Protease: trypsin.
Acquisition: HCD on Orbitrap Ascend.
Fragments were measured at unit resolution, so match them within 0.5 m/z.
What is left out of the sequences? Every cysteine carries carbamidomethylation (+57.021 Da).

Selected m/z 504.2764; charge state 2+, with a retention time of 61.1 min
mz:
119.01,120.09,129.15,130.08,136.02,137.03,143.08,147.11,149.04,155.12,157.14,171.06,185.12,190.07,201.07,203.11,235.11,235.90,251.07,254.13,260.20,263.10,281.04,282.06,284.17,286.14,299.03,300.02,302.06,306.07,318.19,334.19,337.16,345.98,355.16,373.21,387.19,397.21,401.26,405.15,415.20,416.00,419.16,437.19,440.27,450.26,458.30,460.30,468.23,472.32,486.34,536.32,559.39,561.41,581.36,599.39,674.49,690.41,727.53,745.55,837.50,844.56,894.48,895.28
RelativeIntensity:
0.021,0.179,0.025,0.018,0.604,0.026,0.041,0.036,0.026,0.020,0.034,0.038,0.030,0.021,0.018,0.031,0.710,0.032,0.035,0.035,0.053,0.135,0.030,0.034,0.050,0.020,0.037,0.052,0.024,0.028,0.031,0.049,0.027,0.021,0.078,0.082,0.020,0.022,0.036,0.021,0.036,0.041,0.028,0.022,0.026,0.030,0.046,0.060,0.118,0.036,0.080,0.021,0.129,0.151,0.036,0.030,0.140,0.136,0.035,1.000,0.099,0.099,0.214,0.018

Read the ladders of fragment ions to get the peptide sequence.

The precursor is at m/z 504.2764, its charge is 2+, and its neutral mass is 1006.538 Da.

y series, read from the C-terminus, beginning at water plus a proton (19.018):
y 155.12: +136.10 = a stretch of undetermined residues
y 254.13: +99.01 = V
y 401.26: +147.13 = F
y 472.32: +71.06 = A
y 559.39: +87.07 = S
y 690.41: +131.02 = M
y 837.50: +147.09 = F
y 894.48: +56.98 = G
Last y -> MH+ (whole peptide): 113.07 = L/I

Beginning at a proton (1.007), read the b ions from the N-terminus:
b2 171.06: +170.05 = a gap (could be A + V, or G + L/I, in either order)
b3 318.19: +147.13 = F
b5 536.32: +218.13 = a gap (could be A + F, or A + M(+15.99), or M + S, in either order)

So far the sequence reads LGFMSAFV(136.10 Da), with masses in place of the unread parts. I and L are not distinguished.

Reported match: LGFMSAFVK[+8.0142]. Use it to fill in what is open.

K[+8.0142] weighs 136.109, for the gap of 136.10.
The whole peptide comes to 1006.540 Da, against 1006.538 measured.

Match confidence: firm
Fragment annotation: 894.48 y8, 120.09 F immonium, 690.41 y6, 559.39 y5, 837.50 y7, 143.08 a2, 171.06 b2, 472.32 y4, 401.26 y3, 254.13 y2, 318.19 b3, 536.32 b5, 155.12 y1